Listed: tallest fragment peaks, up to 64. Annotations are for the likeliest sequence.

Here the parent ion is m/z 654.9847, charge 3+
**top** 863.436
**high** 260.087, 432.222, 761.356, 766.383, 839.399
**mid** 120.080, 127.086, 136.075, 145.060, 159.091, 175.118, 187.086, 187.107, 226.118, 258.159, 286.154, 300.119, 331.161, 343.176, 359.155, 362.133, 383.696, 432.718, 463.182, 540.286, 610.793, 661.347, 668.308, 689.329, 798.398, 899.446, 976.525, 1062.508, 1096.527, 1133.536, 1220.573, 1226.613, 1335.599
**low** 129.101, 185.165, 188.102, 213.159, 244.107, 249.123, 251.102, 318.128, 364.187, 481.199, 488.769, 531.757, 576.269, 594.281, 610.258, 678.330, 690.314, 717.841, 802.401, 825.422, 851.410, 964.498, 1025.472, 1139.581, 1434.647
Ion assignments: Imm-Y at 136.075, Imm-W at 159.091, y1+ at 175.118, a2+ at 258.159, b2+ at 286.154, b3+ at 343.176, y8++ at 531.757, y10++ at 610.793, y11++ at 668.308, y12++ at 717.841, y13++ at 761.356, y6+ at 798.398, y15++ at 839.399, y7+ at 899.446, y8+ at 1062.508, y9+ at 1133.536, y10+ at 1220.573, y11+ at 1335.599
Candidates, best first:
1. VWGVSVDSAYTHQAWTR [99%]
Modifications: none
Molecular formula: C89H127N25O26
Matched intensity: 27%
Bond coverage: 11 of 16
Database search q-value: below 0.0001
From protein: Peroxiredoxin PRX3 (PRX3, A0A125YZK4)
Position in protein: 155-171
Precursor neutral mass: 1961.932 Da
Order not shown by the fragments: V1-W2, H12-T16
Another precursor seems to contribute: SGDVFTESYLPPEHLDR (3+, m/z 654.64): b2+ at 145.060, b3+ at 260.087, b4+ at 359.155, y4+ at 540.286, y6+ at 766.383, y7+ at 863.436, y9+ at 1139.581, y10+ at 1226.613

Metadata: Taxonomy: Toxoplasma gondii ME49. Conditions of this sample: strain: ME49; extract: in-gel tryptic digest. Proteolysis was carried out with trypsin. Spectrometer: Orbitrap Eclipse.